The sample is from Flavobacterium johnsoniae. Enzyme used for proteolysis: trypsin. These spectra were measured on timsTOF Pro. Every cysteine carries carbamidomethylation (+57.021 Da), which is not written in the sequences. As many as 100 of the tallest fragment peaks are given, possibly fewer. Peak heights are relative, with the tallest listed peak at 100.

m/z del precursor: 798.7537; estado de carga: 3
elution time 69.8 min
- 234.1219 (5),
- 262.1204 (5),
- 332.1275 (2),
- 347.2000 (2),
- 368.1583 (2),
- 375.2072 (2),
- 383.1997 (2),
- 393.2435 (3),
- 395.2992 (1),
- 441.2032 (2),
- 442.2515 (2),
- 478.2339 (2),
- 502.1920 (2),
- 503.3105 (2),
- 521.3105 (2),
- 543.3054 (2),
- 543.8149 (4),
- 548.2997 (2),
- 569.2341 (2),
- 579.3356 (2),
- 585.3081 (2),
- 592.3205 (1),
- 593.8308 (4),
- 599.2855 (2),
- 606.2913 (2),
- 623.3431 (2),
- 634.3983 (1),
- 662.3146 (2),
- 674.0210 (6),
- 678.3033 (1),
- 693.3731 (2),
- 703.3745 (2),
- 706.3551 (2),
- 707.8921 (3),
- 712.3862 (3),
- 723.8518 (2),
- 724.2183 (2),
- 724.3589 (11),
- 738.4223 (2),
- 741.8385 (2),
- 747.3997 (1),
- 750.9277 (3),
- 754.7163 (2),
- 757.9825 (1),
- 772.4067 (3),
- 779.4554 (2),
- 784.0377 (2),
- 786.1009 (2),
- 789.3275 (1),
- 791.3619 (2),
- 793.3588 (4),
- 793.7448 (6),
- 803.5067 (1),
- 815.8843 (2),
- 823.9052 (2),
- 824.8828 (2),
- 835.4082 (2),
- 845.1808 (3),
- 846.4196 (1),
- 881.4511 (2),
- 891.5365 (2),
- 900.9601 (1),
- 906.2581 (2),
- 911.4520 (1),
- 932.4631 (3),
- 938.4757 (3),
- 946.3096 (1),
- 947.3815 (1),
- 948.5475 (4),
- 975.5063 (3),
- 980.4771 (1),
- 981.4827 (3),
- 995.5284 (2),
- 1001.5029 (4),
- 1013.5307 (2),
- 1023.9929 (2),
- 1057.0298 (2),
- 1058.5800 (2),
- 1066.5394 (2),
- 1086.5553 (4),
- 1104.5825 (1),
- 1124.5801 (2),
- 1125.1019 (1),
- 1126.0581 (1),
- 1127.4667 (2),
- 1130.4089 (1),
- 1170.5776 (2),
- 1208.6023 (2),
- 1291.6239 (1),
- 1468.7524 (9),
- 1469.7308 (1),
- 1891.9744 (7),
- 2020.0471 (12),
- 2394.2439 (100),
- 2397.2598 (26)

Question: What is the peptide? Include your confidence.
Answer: NFIKGEYGAVETHGGSLLQFVK [confident]

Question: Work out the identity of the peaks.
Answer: 393.2435 [y(3)]; 521.3105 [y(4)]; 634.3983 [y(5)]; 891.5365 [y(8)]; 948.5475 [y(9)]; 543.3054 [y(10)²⁺]; 593.8308 [y(11)²⁺]; 707.8921 [y(13)²⁺]; 1891.9744 [y(18)]; 2020.0471 [y(19)]; 674.0210 [y(19)³⁺]; 262.1204 [b(2)]; 375.2072 [b(3)]; 980.4771 [b(9)]; 1208.6023 [b(11)]; 723.8518 [b(13)²⁺]; 1001.5029 [b(19)²⁺]; 1124.5801 [b(21)²⁺]; 585.3081 [y(11)-NH3²⁺]; 1468.7524 [y(14)-NH3]; 835.4082 [b(7)-NH3]; 1291.6239 [b(12)-H2O]; 815.8843 [b(16)-NH3²⁺]; 1066.5394 [b(20)-NH3²⁺]; 234.1219 [a(2)]; 2394.2439 [prec]; 368.1583 [internal ETH]; 478.2339 [internal KGEY]